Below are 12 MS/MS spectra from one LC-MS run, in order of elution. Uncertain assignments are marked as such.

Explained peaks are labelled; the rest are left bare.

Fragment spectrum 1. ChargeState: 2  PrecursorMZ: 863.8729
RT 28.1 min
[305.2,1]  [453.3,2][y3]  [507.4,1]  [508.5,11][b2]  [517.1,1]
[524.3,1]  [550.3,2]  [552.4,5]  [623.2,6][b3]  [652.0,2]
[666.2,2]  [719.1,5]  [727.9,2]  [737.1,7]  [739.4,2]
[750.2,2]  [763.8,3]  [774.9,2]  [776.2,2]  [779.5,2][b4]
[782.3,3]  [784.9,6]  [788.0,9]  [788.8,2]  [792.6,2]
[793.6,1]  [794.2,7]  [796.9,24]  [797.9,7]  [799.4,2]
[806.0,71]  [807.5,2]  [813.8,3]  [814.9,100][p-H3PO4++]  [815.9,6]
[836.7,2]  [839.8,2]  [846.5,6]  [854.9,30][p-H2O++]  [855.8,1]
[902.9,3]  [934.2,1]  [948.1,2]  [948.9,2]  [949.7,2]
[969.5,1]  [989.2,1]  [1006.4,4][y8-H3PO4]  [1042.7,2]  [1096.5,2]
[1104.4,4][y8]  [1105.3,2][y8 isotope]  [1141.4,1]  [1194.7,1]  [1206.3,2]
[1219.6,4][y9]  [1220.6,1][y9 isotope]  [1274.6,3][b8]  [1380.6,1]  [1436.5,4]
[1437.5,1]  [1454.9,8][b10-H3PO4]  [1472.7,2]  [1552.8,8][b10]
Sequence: (tmt)-YDDRGS(ph)RDYDR [secure]
Calculated mass: 1725.7311 Da; Error: +0.1 ppm; Intensity explained: 45%; Bonds covered: 5 of 10; Precursor neutral mass: 1725.731 Da

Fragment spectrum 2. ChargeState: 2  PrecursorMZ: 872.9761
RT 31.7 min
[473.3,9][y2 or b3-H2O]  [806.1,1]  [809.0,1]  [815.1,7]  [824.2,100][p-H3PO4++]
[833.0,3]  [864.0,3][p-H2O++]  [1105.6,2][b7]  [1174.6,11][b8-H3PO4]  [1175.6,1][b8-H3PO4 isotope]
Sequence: (tmt)-SSSAGK(tmt)ES(ph)PK(tmt) [uncertain]
Precursor neutral mass: 1743.938 Da

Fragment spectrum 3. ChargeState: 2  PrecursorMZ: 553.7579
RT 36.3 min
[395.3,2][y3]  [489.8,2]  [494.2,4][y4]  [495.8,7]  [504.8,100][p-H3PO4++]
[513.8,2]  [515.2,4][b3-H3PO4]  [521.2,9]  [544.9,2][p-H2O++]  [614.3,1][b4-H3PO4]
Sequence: (tmt)-ESS(ph)VGYR [uncertain]; or (tmt)-ES(ph)SVGYR [outside chance]
The fragments leave the site open.
Precursor neutral mass: 1105.501 Da

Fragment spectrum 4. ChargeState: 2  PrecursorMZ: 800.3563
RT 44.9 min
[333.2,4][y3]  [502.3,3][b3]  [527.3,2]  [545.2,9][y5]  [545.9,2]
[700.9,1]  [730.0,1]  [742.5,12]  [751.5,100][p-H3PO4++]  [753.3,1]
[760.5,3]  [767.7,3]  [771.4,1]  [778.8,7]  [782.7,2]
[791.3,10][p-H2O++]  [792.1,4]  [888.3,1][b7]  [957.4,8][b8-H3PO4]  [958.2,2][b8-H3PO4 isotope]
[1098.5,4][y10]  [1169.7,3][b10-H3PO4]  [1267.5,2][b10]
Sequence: (tmt)-NSAPASMS(ph)PDGTR [probable]
Calculated mass: 1598.6963 Da; Error: +1.1 ppm; Intensity explained: 78%; Bonds covered: 4 of 12; Precursor neutral mass: 1598.698 Da

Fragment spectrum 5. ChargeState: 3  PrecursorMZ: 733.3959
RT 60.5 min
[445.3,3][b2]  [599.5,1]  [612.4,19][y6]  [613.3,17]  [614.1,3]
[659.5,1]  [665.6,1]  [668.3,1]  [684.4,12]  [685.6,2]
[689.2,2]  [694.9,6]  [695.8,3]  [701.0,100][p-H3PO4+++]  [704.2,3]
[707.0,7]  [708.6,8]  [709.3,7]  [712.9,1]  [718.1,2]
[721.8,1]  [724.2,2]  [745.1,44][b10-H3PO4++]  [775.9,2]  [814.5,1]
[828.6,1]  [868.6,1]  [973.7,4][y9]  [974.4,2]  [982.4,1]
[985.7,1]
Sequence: (tmt)-TNPPTQK(tmt)PPS(ph)PPVSGR [probable]
Calculated mass: 2197.1662 Da; Error: -0.2 ppm; Intensity explained: 65%; Bonds covered: 3 of 15; Precursor neutral mass: 2197.166 Da

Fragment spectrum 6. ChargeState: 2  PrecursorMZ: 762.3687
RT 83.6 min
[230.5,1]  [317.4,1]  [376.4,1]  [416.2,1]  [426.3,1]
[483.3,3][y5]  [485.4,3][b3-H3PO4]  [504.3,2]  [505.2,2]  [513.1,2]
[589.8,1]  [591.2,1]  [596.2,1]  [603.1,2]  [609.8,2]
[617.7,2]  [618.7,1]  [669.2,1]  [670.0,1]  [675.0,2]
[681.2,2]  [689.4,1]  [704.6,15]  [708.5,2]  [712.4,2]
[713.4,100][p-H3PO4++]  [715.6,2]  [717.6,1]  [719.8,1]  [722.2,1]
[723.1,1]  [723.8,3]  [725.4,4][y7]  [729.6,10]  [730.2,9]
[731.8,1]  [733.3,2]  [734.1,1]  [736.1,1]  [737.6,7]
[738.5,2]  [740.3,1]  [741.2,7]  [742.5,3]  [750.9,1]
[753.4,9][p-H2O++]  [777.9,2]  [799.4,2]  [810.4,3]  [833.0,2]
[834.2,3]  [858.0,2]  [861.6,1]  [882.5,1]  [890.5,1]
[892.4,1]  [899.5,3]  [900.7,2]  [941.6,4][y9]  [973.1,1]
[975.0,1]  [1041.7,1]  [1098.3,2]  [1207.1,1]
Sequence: (tmt)-SVS(ph)TDELGPPGR [probable]
Calculated mass: 1522.7231 Da; Error: -0.2 ppm; Intensity explained: 48%; Bonds covered: 3 of 11; Precursor neutral mass: 1522.723 Da

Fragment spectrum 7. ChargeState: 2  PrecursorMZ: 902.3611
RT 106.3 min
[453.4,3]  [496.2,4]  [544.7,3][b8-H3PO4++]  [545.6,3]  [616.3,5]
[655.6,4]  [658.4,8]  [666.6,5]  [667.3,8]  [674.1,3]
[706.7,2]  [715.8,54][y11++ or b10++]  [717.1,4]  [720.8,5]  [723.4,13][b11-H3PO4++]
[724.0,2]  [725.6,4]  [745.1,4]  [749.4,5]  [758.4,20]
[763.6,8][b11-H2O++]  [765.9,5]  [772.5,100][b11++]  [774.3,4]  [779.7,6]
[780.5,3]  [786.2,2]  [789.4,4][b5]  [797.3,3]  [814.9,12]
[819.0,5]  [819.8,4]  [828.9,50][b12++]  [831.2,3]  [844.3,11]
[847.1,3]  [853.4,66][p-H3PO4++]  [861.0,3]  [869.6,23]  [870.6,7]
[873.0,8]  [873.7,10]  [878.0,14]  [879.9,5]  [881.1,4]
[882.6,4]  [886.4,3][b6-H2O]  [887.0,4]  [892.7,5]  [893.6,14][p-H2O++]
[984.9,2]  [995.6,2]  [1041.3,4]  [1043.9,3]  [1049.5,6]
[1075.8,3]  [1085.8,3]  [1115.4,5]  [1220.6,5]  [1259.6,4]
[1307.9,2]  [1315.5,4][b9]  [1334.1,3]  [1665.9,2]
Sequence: (tmt)-SGYHDDS(ph)DEDLLE [uncertain]; or (tmt)-S(ph)GYHDDSDEDLLE [outside chance]
The fragments leave the site open.
Precursor neutral mass: 1802.708 Da

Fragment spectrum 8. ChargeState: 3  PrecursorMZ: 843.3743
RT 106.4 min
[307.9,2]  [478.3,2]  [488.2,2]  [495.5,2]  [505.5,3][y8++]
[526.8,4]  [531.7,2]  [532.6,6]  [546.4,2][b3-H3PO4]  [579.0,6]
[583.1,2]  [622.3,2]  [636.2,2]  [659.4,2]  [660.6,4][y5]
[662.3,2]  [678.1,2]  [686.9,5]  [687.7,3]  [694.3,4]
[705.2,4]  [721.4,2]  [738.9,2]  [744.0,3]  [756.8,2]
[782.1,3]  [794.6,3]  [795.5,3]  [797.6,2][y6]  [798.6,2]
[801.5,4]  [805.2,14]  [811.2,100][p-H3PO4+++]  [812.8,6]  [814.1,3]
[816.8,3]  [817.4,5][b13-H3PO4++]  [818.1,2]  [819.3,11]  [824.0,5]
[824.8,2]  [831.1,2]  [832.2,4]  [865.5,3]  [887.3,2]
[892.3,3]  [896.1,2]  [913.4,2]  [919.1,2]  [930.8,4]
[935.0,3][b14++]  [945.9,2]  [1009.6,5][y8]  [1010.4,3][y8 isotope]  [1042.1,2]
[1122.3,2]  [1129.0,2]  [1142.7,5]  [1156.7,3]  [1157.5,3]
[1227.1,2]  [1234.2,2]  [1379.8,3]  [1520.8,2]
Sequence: (tmt)-C(cam)S(ph)SIGVQDSEFPDHQPYPR [uncertain]; or (tmt)-C(cam)SS(ph)IGVQDSEFPDHQPYPR [uncertain]
The fragments leave the site open.
Precursor neutral mass: 2527.101 Da

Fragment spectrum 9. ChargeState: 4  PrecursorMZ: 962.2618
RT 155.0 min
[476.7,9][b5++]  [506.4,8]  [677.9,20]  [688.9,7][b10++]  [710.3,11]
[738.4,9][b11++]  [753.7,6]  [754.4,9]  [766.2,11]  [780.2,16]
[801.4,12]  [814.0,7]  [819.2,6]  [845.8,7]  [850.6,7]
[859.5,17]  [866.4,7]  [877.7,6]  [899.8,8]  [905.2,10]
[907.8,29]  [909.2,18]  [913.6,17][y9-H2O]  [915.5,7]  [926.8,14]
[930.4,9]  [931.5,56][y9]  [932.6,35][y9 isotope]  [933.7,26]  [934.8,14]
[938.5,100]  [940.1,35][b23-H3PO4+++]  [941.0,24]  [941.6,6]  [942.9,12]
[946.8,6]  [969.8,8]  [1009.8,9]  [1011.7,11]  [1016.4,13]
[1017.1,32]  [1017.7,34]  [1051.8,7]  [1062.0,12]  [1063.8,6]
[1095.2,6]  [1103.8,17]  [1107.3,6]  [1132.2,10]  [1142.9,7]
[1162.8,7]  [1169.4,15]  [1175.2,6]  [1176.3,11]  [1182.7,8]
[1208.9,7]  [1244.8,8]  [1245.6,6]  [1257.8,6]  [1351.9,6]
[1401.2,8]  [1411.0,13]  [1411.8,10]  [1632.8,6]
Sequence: (tmt)-LPPGK(tmt)PGVGDVS(ph)RPFSPPIHSSS(ph)PPPIAPLAR [outside chance]; or (tmt)-LPPGK(tmt)PGVGDVSRPFS(ph)PPIHSSS(ph)PPPIAPLAR [outside chance]; or (tmt)-LPPGK(tmt)PGVGDVSRPFSPPIHS(ph)SS(ph)PPPIAPLAR [outside chance]; or (tmt)-LPPGK(tmt)PGVGDVSRPFSPPIHSS(ph)S(ph)PPPIAPLAR [outside chance]
The fragments leave the site open.
Precursor neutral mass: 3845.018 Da

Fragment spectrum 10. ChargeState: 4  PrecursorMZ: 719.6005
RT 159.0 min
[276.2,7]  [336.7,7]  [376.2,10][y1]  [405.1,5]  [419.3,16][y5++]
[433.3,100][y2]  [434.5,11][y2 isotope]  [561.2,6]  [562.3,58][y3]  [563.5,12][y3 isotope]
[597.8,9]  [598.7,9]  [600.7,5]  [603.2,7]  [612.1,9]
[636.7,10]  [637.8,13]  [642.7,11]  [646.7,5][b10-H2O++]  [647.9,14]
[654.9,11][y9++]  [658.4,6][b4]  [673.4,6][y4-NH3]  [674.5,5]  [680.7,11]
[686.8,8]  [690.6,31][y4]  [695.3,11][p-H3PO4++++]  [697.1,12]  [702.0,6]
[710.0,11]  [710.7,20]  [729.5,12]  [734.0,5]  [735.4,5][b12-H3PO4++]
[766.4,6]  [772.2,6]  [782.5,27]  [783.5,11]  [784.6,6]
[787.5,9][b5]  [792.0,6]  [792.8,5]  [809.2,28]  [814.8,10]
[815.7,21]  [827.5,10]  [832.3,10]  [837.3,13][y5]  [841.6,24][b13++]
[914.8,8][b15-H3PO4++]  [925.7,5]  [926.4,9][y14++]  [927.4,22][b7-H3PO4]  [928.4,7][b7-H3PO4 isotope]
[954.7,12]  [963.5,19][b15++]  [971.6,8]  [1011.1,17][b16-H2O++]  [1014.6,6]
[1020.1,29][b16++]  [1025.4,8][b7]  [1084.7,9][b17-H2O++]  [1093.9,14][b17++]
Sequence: (tmt)-TPTEEGT(ph)PTSEQNPFLFQEGK(tmt) [probable]; or (tmt)-TPTEEGTPT(ph)SEQNPFLFQEGK(tmt) [outside chance]
The fragments leave the site open.
Calculated mass: 2874.3730 Da; Error: -0.0 ppm; Intensity explained: 55%; Bonds covered: 11 of 20; Precursor neutral mass: 2874.373 Da

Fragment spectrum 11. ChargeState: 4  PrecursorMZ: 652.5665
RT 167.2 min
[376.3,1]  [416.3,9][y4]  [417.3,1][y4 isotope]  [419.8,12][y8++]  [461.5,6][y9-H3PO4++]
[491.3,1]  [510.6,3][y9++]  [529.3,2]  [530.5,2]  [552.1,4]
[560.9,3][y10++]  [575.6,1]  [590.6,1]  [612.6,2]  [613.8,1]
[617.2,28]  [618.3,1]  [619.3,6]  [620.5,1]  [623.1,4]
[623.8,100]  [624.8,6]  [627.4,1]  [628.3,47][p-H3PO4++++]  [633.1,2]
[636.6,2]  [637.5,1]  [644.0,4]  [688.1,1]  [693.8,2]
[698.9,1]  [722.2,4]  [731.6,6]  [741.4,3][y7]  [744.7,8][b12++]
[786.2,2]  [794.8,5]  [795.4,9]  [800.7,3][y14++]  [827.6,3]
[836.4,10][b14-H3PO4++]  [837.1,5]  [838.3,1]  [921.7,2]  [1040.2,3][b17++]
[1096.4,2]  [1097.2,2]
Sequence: (tmt)-SFGSGTELGHWVTT(ph)PPDIPGSR [favoured]; or (tmt)-SFGSGTELGHWVT(ph)TPPDIPGSR [outside chance]
The fragments leave the site open.
Precursor neutral mass: 2606.237 Da

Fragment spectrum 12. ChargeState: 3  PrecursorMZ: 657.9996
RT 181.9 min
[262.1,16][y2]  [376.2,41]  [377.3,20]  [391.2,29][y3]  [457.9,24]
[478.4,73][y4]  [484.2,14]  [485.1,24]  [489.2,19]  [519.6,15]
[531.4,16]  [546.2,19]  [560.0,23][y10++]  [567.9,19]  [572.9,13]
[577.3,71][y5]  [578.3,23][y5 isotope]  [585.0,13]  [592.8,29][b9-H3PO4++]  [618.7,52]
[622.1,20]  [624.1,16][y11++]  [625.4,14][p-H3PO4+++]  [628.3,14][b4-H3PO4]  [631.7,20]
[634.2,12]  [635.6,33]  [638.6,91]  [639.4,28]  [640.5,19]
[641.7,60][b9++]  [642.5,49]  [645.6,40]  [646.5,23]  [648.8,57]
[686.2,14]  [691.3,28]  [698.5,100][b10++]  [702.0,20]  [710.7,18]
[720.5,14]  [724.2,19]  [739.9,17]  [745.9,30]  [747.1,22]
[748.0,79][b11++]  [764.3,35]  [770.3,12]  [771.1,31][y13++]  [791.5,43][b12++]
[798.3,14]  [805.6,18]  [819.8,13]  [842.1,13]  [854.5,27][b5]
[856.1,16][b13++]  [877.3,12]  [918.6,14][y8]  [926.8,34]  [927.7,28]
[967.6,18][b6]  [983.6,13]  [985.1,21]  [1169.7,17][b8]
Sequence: (tmt)-SDT(ph)LQISDLLVSESR [favoured]; or (tmt)-S(ph)DTLQISDLLVSESR [outside chance]; or (tmt)-SDTLQIS(ph)DLLVSESR [outside chance]
The fragments leave the site open.
Precursor neutral mass: 1970.977 Da

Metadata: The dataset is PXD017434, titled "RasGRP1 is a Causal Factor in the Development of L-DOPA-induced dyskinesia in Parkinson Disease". The biological material was derived from Mus musculus. Conditions of this sample: material: striatum; treatment: L-DOPA; extract: phosphopeptide enrichment (Fe-NTA). The proteins underwent trypsin digestion. Instrument = Orbitrap Fusion; fragmentation = CID. Fragment masses are of low resolution, good to about 0.5 m/z.